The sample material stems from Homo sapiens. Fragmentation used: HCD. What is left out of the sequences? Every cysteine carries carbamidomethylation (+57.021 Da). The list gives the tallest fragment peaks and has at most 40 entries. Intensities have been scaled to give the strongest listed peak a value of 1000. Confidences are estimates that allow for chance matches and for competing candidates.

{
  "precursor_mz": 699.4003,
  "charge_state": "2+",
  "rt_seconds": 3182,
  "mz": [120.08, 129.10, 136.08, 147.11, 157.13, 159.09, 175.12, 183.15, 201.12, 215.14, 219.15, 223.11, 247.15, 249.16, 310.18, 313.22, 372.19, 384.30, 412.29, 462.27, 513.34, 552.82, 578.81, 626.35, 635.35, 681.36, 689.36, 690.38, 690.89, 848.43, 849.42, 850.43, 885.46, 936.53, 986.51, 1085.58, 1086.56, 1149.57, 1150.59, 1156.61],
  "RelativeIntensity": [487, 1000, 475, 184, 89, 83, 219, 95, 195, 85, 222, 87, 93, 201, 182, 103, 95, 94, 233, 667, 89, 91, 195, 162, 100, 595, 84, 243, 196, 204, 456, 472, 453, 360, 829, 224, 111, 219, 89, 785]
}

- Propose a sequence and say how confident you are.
  KIAVTGTGAHPAFK
Assignment confidence: 0.99

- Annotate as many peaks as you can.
  120.08 -> immonium F, 129.10 -> y1-H2O, 147.11 -> y1, 201.12 -> internal-VT, 313.22 -> b3, 384.30 -> a4, 412.29 -> b4, 462.27 -> y4, 513.34 -> b5, 552.82 -> b12 2+, 578.81 -> y12 2+, 626.35 -> b13 2+, 635.35 -> y13 2+, 690.89 -> prec-NH3 2+, 885.46 -> y9, 936.53 -> b10, 986.51 -> y10, 1085.58 -> y11, 1156.61 -> y12

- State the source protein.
  Glutathione peroxidase 7 (GPX7, Q96SL4), residues 117 to 130.

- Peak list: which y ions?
  y1, y4, y9, y10, y11, y12 and y13.